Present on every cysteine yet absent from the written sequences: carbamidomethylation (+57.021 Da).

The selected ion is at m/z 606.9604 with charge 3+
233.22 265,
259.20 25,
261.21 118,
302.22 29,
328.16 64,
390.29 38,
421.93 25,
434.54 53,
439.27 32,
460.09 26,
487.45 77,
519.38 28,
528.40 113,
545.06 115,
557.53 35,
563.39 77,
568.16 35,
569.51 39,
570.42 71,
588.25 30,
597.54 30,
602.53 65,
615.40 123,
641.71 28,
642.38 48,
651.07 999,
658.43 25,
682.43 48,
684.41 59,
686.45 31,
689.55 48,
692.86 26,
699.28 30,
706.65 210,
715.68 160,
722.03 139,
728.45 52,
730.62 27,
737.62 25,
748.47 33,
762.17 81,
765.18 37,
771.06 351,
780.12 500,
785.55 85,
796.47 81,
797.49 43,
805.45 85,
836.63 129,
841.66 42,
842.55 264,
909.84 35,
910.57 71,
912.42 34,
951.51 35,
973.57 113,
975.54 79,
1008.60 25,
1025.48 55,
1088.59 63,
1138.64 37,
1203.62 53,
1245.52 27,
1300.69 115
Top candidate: FLEEPDDMGGLSPQKR
Posterior probability: 99%
Other possibilities: n/a
Modified residues: none; Formula: C78H123N21O27S; Calculated monoisotopic mass: 1817.8618 Da; Precursor error: -1.3 ppm; Intensity explained: 68%; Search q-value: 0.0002
Matched peaks: a2+ at 233.22; b2+ at 261.21; b3+ at 390.29; y8++ at 421.93; y9++ at 487.45; b4+ at 519.38; y4+ at 528.40; y10++ at 545.06; y11++ at 602.53; y5+ at 615.40; y12++ at 651.07; y13-H2O++ at 706.65; y13++ at 715.68; y6+ at 728.45; y14-H2O++ at 771.06; y14++ at 780.12; y7+ at 785.55; y15++ at 836.63; y8+ at 842.55; y9+ at 973.57; y10+ at 1088.59; y11+ at 1203.62; y12+ at 1300.69

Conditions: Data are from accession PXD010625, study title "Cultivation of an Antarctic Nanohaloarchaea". Sample details: run type: fraction series; organism: Candidatus Nanohaloarchaeum antarcticus with Halorubrum lacusprofundi (enrichment co-culture); material: cells (whole cell protein extract); extract: SDS-PAGE gel slice, in-gel trypsin digest; fraction: gel slice 52-95 kDa. Digest: trypsin. Instrument = Orbitrap Fusion Lumos. Expect fragment mass errors of up to 0.5 m/z.